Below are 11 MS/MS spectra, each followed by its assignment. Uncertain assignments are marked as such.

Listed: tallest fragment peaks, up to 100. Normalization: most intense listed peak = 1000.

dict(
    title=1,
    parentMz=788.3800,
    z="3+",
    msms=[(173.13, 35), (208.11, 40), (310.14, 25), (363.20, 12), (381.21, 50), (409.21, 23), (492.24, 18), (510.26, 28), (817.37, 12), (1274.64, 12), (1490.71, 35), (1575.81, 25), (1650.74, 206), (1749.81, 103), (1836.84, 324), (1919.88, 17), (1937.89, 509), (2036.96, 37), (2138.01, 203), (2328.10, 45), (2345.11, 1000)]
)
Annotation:
1274.64 y11
1490.71 y13 +SE
1650.74 y14 +C(cam)
1749.81 y15 +V
1836.84 y16 +S
1937.89 y17 +T
2036.96 y18 +V
2138.01 y19 +T
1919.88 y17-18
208.11 b2-18
310.14 b3-17
409.21 b4-17
510.26 b5-17
Interpretation: QPTVTSVC(cam)SETSQELAEGQRR [0.90]
Error: -0.1 ppm | Cleavages seen: 8 of 20 | Source protein: PDZ and LIM domain protein 5 (PDLIM5, Q96HC4) | Position in protein: 206-226

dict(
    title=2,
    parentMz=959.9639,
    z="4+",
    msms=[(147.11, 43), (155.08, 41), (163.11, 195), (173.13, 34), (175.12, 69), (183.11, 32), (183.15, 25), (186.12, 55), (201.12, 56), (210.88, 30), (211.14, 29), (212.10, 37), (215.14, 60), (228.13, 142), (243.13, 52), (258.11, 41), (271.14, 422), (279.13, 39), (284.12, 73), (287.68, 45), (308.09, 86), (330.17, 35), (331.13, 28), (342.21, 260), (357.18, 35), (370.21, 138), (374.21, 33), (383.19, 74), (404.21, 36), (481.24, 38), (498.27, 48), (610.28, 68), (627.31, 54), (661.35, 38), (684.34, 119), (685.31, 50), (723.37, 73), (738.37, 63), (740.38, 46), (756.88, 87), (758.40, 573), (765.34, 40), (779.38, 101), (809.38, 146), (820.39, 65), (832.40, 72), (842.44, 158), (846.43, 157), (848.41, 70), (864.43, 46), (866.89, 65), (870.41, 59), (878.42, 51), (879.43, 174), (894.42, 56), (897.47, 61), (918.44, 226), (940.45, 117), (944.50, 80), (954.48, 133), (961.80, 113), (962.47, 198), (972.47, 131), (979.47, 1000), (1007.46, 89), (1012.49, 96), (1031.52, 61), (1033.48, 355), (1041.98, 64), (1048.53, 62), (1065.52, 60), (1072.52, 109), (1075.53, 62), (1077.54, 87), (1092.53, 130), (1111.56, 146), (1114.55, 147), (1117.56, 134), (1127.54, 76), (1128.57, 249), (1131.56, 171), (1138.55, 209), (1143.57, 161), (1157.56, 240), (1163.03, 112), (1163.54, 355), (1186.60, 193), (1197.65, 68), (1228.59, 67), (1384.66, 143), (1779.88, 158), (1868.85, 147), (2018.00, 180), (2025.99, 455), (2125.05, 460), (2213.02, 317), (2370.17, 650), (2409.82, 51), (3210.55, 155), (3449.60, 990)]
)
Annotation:
147.11 y1 +K
404.21 y4 +DAA
661.35 y7 +GVT
758.40 y8 +P
918.44 y9 +C(cam)
1031.52 y10 +L
1868.85 y17
1041.98 y19^2 +TL
1163.03 y21^2 +LE
894.42 y24^3 +EQV
1384.66 y25^2 +S
3210.55 y29
271.14 b3 +VGN
370.21 b4 +V
498.27 b5 +Q
627.31 b6 +E
740.38 b7 +L
201.12 y2-17
1114.55 y11-18
1033.48 y19-17^2
3449.60 y31-18
481.24 b5-17
610.28 b6-17
723.37 b7-17
1138.55 b11-18
342.21 a4
258.11 DAA internal
330.17 ELS internal
357.18 VQE internal
Interpretation: VGNVQELSELSEQVLETLHDAM(ox)HETLC(cam)PGVTDAAK [0.90]
Error: +0.5 ppm | Cleavages seen: 16 of 34 | Source protein: Collagen alpha-3(VI) chain (COL6A3, P12111) | Position in protein: 1799-1833

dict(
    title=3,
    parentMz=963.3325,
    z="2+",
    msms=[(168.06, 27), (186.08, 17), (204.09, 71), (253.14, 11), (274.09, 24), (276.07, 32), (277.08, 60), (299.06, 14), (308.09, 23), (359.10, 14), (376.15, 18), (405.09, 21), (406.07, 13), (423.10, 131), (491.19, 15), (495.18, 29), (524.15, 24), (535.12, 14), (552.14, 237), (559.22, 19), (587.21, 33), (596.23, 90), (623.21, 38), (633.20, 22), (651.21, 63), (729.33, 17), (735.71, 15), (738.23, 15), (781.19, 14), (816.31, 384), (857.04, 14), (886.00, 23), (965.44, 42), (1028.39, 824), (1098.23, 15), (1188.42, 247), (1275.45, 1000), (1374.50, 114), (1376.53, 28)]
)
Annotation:
495.18 y3 +C(cam)C(cam)R
596.23 y4 +T
816.31 y6 +GY
1028.39 y8 +PD
1188.42 y9 +C(cam)
1275.45 y10 +S
276.07 b2 +C(cam)D
423.10 b3 +M(ox)
552.14 b4 +E
651.21 b5 +V
359.10 b3-64
405.09 b3-18
587.21 b5-64
633.20 b5-18
524.15 a4
623.21 a5
277.08 M(ox)E internal
Interpretation: C(cam)DM(ox)EVSC(cam)PDGYTC(cam)C(cam)R [0.99]
Error: -0.7 ppm | Cleavages seen: 9 of 14 | Source protein: Progranulin (GRN, P28799) | Position in protein: 284-298

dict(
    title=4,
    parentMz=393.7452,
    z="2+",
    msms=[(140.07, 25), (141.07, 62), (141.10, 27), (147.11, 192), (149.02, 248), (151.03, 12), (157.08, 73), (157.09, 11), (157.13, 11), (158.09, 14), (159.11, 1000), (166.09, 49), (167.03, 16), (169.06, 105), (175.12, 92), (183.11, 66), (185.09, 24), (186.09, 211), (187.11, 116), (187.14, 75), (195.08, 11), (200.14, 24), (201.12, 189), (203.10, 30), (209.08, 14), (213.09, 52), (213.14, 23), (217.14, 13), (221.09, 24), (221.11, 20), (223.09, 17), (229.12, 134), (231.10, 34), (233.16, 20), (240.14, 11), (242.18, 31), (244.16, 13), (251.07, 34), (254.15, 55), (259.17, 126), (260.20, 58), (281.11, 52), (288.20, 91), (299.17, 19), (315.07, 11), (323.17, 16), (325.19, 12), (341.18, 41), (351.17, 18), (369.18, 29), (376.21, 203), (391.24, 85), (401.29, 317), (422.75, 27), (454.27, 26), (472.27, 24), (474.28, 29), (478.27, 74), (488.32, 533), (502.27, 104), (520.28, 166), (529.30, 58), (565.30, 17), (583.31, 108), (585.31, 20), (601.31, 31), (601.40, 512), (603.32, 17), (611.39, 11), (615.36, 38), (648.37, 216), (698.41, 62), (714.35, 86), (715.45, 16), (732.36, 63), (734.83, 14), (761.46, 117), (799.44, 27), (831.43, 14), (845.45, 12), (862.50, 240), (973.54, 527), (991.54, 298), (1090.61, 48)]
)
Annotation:
175.12 y1 +R
288.20 y2 +L
401.29 y3 +L
488.32 y4 +S
601.40 y5 +L
715.45 y6 +N
186.09 b2 +AN
299.17 b3 +L
698.41 y6-17
169.06 b2-17
369.18 b4-17
158.09 a2
Interpretation: ANLSLLR [0.95]
Error: -0.1 ppm | Cleavages seen: 6 of 6 | Source protein: Splicing factor, proline- and glutamine-rich (SFPQ, P23246) | Position in protein: 280-286

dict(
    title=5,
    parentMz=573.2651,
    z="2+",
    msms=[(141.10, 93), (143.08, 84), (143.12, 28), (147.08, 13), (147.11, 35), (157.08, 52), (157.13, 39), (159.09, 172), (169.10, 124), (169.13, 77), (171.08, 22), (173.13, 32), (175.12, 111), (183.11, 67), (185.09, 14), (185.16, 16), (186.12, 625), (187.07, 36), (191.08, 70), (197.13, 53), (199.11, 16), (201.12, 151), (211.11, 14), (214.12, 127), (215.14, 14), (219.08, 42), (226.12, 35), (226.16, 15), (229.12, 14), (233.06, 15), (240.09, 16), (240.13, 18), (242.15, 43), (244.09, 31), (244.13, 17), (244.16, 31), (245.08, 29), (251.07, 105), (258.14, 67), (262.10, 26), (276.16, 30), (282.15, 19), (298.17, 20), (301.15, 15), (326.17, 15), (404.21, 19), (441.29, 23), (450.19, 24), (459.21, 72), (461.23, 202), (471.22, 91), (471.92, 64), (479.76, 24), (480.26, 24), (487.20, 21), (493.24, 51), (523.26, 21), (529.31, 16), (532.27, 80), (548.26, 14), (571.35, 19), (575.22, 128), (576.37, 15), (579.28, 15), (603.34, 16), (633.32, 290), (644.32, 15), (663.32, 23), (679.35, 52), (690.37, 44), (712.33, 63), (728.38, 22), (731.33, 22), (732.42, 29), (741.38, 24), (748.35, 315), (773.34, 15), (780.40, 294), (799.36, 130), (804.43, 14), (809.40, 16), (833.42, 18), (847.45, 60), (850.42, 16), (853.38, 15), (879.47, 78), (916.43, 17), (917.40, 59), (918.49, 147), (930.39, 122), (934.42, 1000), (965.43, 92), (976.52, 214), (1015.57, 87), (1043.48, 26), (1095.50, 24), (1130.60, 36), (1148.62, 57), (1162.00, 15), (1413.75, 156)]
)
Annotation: -
Interpretation: unassigned

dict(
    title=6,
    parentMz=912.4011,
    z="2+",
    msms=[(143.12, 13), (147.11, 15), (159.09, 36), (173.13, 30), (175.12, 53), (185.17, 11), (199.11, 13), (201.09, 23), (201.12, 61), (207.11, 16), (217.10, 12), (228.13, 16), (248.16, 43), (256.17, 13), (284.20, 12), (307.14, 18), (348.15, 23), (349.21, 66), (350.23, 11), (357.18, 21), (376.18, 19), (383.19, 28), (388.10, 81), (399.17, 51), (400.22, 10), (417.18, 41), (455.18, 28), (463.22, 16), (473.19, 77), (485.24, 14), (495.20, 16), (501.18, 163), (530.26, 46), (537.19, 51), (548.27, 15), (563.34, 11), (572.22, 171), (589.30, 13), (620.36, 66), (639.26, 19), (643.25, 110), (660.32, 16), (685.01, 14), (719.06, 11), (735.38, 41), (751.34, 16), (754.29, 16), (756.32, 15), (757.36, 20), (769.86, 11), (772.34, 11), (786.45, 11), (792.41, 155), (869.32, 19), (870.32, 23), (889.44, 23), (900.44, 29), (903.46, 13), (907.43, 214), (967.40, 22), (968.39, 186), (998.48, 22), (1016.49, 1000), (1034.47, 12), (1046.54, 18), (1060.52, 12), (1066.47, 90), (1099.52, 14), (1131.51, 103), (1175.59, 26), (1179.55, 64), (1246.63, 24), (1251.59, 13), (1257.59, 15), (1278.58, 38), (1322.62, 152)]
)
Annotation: -
Interpretation: no peptide assigned

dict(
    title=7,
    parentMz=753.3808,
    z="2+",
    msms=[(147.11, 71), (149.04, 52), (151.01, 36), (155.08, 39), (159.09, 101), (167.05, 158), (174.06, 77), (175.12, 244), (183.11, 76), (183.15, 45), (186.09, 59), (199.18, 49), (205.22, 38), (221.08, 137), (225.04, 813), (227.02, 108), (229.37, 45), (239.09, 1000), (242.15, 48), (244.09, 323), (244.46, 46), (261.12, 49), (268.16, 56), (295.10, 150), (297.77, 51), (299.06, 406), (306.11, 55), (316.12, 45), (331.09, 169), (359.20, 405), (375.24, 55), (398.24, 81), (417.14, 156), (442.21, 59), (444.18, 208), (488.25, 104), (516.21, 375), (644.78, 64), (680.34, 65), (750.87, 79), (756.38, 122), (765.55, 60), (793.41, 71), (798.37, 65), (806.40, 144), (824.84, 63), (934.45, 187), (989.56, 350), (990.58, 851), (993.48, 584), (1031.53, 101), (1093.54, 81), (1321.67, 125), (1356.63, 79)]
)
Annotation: -
Interpretation: none found

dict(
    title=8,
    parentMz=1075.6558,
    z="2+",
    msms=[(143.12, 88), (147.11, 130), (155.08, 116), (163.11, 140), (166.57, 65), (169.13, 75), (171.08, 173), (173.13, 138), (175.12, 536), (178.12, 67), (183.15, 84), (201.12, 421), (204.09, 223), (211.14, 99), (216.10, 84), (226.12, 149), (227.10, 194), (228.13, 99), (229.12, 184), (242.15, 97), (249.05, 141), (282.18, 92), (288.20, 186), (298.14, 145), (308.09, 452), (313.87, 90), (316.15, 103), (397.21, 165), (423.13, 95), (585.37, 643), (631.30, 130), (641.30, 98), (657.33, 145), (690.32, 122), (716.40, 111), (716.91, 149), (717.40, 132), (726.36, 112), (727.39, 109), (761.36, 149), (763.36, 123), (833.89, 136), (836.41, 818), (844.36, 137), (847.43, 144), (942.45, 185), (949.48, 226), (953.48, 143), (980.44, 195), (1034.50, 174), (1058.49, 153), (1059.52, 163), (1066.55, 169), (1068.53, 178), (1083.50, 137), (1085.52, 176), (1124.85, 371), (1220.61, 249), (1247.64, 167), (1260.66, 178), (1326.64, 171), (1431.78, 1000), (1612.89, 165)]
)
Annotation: -
Interpretation: no peptide assigned

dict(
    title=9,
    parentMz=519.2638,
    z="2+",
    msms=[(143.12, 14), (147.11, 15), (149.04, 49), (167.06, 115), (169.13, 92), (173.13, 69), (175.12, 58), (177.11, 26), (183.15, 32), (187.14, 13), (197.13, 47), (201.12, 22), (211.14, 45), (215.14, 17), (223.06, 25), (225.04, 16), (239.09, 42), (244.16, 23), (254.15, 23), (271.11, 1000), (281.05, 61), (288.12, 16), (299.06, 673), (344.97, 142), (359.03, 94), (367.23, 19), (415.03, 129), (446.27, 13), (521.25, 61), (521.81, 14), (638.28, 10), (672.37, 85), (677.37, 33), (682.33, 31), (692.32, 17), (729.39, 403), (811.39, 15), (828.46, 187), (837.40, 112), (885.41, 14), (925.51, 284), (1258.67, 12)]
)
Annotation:
175.12 y1 +R
677.37 y5
837.40 y6 +C(cam)
201.12 b2 +TV
173.13 a2
Interpretation: TVC(cam)FQNLR [0.30]

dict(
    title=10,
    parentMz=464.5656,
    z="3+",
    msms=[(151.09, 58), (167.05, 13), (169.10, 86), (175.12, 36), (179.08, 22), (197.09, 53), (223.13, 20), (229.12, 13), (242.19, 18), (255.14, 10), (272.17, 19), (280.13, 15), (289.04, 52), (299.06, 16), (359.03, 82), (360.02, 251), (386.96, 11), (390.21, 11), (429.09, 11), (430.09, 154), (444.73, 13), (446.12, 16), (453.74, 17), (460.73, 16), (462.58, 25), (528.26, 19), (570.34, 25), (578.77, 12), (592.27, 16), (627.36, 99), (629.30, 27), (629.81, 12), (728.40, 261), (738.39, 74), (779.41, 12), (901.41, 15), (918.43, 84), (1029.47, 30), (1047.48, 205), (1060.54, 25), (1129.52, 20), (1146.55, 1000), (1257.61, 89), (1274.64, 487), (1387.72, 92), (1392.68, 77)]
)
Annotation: -
Interpretation: no reliable match

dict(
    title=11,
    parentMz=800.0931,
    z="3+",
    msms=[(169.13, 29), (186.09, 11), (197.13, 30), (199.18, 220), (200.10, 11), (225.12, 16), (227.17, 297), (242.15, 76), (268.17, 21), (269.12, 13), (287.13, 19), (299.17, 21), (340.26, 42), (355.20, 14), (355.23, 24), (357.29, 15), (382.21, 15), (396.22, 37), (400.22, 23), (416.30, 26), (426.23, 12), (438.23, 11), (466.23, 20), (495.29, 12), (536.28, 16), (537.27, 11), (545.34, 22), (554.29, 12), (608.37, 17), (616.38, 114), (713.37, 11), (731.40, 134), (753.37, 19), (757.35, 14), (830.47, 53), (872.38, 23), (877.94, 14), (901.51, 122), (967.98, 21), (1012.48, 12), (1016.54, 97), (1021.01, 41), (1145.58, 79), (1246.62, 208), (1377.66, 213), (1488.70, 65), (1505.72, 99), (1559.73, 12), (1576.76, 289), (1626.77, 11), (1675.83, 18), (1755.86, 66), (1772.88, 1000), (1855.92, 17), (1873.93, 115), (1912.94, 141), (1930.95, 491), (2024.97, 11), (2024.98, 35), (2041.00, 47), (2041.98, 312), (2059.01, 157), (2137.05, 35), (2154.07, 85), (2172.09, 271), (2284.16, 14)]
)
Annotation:
416.30 y3 +RLK
545.34 y4 +E
616.38 y5 +A
731.40 y6 +D
830.47 y7 +V
901.51 y8 +A
1016.54 y9 +D
1145.58 y10 +E
1246.62 y11 +T
1377.66 y12 +M
1505.72 y13 +Q
753.37 y13^2
1576.76 y14 +A
1675.83 y15 +V
1772.88 y16 +P
1873.93 y17 +T
1930.95 y18 +G
2059.01 y19 +Q
2172.09 y20 +L
227.17 b2 +IL
340.26 b3 +L
1488.70 y13-17
1559.73 y14-17
1755.86 y16-17
877.94 y16-18^2
1855.92 y17-18
1912.94 y18-18
2041.00 y19-18
2041.98 y19-17
1021.01 y19-18^2
2154.07 y20-18
608.37 b6-18
199.18 a2
169.13 PV-28 internal
186.09 QG internal
197.13 PV internal
200.10 AQ internal
242.15 LQ internal
268.17 PVA internal
269.12 QGT-18 internal
287.13 QGT internal
299.17 LQG internal
355.20 GTPV internal
355.23 LLQ internal
396.22 PVAQ internal
400.22 LQGT internal
Interpretation: ILLQGTPVAQMTEDAVDAERLK [0.99]
Error: +0.0 ppm | Cleavages seen: 18 of 21 | Source protein: Complement C3 (C3, P01024) | Position in protein: 980-1001

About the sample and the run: Species sampled: Homo sapiens. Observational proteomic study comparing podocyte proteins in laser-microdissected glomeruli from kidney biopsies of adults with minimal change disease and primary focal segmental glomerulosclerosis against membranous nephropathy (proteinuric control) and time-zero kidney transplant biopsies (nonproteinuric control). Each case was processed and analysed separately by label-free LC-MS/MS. The digestion used trypsin. Spectra from Q Exactive.